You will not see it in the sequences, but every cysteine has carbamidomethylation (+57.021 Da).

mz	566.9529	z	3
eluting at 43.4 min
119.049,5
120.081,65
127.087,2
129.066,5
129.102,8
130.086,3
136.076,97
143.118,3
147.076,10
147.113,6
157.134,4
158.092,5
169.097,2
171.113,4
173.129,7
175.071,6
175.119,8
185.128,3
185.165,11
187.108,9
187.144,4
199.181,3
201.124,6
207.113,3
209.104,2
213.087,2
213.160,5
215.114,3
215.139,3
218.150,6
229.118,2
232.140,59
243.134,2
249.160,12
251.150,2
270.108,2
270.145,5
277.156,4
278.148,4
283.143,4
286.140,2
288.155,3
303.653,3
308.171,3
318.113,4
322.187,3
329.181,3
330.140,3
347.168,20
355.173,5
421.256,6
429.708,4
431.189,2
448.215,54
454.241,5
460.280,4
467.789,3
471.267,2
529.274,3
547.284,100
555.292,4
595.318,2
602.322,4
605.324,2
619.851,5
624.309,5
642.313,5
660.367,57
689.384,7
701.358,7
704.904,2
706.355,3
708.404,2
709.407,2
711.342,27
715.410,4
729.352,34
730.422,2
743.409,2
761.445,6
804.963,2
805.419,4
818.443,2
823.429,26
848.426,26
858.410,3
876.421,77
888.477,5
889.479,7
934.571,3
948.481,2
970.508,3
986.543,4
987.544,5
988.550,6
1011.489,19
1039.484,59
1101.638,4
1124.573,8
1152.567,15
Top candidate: (+26)-RGDVTSSFYIVTDGR
How sure: low
Observed mass: 1697.837 Da
Fragment ions:
175.12 y1
232.14 y2
347.17 y3
448.22 y4
547.28 y5
660.37 y6
823.43 y7
970.51 y8
529.27 y9²⁺
355.17 b3
454.24 b4
555.29 b5
278.15 b5²⁺
729.35 b7
876.42 b8
1039.48 b9
1152.57 b10
158.09 y1-NH3
215.11 y2-NH3
330.14 y3-NH3
431.19 y4-NH3
805.42 y7-H2O
624.31 b6-H2O
711.34 b7-H2O
858.41 b8-H2O
429.71 b8-H2O²⁺
701.36 a7
848.43 a8
1011.49 a9
1124.57 a10
147.08 int SS-CO
173.13 int VT-CO
175.07 int SS
185.17 int IV-CO
201.12 int VT
213.16 int IV
249.16 int YI-CO
270.15 int VTS-H2O
277.16 int YI
288.16 int VTS
120.08 Imm-F
136.08 Imm-Y

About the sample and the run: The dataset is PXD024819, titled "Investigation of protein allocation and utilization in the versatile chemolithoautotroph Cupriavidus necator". The sample was obtained from Cupriavidus necator H16. Sample details: strain: H16 (DSM 428); genome: GCA_000009285.2; material: whole cells; setting: chemostat steady state; medium: minimal medium, ammonium limitation (fructose carbon source); dilution rate: 0.20 per hour. Proteins were cut into peptides with trypsin. MS instrument: Q Exactive HF | fragmentation: HCD.